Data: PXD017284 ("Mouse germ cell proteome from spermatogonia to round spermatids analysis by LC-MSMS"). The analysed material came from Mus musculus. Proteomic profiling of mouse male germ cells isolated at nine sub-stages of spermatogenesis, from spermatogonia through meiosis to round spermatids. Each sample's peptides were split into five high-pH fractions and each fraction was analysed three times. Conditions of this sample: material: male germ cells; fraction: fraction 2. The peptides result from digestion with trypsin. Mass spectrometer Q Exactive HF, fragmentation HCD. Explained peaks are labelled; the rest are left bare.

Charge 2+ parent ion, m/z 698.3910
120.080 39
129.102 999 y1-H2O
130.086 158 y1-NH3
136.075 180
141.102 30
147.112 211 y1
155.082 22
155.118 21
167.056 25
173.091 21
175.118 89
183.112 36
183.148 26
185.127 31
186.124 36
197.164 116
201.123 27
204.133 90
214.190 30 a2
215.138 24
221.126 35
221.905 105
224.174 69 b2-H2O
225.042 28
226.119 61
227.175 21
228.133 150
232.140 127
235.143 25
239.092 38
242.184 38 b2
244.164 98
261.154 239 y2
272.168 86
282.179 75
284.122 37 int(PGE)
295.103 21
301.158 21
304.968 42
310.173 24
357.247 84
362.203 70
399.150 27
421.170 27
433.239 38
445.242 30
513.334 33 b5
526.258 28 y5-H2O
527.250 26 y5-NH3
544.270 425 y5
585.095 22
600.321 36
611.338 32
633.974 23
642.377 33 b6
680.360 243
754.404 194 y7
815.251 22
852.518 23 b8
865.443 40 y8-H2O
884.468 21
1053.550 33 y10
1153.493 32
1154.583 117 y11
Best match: KITGIEPLPGENK
How sure: confident, 99%
Modified residues: none
Elemental formula: C62H106N16O20
Precursor error: -6.8 ppm
Explained intensity: 52%
Cleavages seen: 7 of 12
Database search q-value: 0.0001
Protein match: WD repeat-containing protein 44 (Wdr44, Q6NVE8)
Position in protein: 746-758
Measured neutral mass: 1394.767 Da